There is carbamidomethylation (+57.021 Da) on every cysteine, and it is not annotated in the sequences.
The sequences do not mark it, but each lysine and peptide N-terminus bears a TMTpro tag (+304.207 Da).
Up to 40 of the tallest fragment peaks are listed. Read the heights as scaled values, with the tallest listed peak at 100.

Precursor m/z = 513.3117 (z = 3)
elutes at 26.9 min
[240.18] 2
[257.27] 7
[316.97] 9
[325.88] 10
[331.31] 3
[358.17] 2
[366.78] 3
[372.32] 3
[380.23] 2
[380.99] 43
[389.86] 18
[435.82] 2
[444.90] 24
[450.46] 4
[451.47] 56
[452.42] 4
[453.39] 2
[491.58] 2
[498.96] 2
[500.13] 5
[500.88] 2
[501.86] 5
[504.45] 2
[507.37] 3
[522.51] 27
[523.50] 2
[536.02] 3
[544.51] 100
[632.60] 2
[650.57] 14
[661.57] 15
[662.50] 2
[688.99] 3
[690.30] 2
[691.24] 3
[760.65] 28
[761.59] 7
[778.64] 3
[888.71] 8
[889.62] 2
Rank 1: INEVQQAK 99%
Calculated monoisotopic mass: 1536.9121 Da
Mass error: +0.8 ppm
Matched intensity: 82%
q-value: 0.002
Protein: Synaptonemal complex central element protein 1 (SYCE1, Q8N0S2)
Position in protein: 60-67
Organism: Homo sapiens
Fragment annotation: {"325.88": "y3(2+)", "380.99": "b4(2+)", "389.86": "y4(2+)", "444.90": "b5(2+)", "451.47": "y1", "452.42": "y1 M+1", "522.51": "y2", "523.50": "y2 M+1", "544.51": "b7(2+)", "632.60": "y3-H2O", "650.57": "y3", "661.57": "b3", "662.50": "b3 M+1", "760.65": "b4", "778.64": "y4", "888.71": "b5", "889.62": "b5 M+1"}

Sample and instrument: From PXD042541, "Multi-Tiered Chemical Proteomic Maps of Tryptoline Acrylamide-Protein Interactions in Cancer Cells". Taxon: Homo sapiens. The proteins had been digested by trypsin. Peptides were fragmented with CID. Fragments were measured at unit resolution, so match them within 0.5 m/z.